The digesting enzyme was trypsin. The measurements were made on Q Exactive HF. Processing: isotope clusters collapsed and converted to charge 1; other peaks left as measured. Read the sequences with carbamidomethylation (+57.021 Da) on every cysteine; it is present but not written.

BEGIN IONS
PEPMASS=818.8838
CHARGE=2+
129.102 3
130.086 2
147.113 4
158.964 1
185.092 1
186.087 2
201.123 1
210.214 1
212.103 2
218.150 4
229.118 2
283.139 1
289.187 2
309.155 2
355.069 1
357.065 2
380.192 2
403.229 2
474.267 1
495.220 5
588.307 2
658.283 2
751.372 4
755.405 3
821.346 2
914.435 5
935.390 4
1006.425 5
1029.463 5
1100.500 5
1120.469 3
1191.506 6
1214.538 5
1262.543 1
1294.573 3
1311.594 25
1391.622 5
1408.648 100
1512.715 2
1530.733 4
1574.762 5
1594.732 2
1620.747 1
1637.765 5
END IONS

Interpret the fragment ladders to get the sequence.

The precursor m/z of 818.8838 at charge 2+ translates to a neutral mass of 1635.753 Da.

Beginning at water plus a proton (19.018), read the y ions from the C-terminus:
y1 147.113: +128.095 = K
y2 218.150: +71.037 = A
y3 289.187: +71.037 = A
y4 403.229: +114.042 = N
y5 474.267: +71.038 = A
y6 588.307: +114.040 = N
y7 751.372: +163.065 = Y
y8 914.435: +163.063 = Y
y9 1029.463: +115.028 = D
y10 1100.500: +71.037 = A
y11 1214.538: +114.038 = N
y12 1311.594: +97.056 = P
y13 1408.648: +97.054 = P
Subtracting the last y ion from MH+: 228.11 = possibly D + L/I, or E + V, or M + P (order not shown)

Result: <gap 228.11>PPNADYYNANAAK, incomplete where a mass is shown.

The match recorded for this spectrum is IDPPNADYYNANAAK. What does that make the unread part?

ID weighs 228.111, for the gap of 228.11.
Its calculated mass is 1635.753 Da, and the precursor gives 1635.753.

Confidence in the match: very strong, 99%
Fragment annotation: 129.10 (y1-18), 130.09 (y1-17), 147.11 (y1), 186.09 (internal NA), 201.12 (a2), 212.10 (internal PN), 218.15 (y2), 229.12 (b2), 283.14 (internal PNA), 289.19 (y3), 309.16 (internal PPN), 380.19 (internal PPNA), 403.23 (y4), 474.27 (y5), 495.22 (internal PPNAD), 588.31 (y6), 658.28 (internal PPNADY), 751.37 (y7), 914.44 (y8), 1029.46 (y9), 1100.50 (y10), 1214.54 (y11), 1294.57 (y12-17), 1311.59 (y12), 1391.62 (y13-17), 1408.65 (y13)